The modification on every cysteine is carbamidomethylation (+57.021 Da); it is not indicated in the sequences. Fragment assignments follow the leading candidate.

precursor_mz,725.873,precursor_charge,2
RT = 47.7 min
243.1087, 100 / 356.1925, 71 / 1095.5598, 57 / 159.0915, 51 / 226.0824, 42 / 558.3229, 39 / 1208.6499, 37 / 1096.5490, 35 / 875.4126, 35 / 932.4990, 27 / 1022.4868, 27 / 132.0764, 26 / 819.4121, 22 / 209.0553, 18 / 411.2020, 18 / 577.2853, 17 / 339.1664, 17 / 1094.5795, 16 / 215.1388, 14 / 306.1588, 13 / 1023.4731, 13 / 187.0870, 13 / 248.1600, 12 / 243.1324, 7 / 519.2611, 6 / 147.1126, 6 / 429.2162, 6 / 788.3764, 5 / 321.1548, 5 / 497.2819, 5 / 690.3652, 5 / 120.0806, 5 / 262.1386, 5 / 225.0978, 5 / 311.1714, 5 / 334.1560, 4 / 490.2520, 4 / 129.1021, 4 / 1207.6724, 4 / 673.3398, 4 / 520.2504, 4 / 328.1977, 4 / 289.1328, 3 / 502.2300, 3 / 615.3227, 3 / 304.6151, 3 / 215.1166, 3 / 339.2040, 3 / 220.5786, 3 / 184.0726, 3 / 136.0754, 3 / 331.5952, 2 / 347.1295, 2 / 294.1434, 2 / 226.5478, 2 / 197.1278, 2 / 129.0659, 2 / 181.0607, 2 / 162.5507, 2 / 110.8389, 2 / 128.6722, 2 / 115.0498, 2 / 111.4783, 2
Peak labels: 147.1126 (y1 +K) | 262.1386 (y2 +D) | 490.2520 (y4 +EV) | 577.2853 (y5 +S) | 690.3652 (y6 +L) | 819.4121 (y7 +Q(deam)) | 932.4990 (y8 +I) | 1095.5598 (y9 +Y) | 1208.6499 (y10 +I) | 243.1087 (b2 +NQ) | 356.1925 (b3 +I) | 519.2611 (b4 +Y) | 129.1021 (y1-H2O) | 673.3398 (y6-NH3) | 225.0978 (b2-H2O) | 226.0824 (b2-NH3) | 339.1664 (b3-NH3) | 502.2300 (b4-NH3) | 615.3227 (b5-NH3) | 215.1166 (a2) | 328.1977 (a3) | 215.1388 (int(IQ(deam)-CO)) | 243.1324 (int(IQ(deam))) | 136.0754 (imm Y)
Top hit: NQIYIQ(deam)LSEVDK
Confidence: secure
Mods: deamidation on Q6; Molecular formula: C64H103N15O23; Bond coverage: 9 of 11; Precursor neutral mass: 1449.731 Da

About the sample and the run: Sample origin: Homo sapiens. Digestion: trypsin. The data were collected using HCD fragmentation.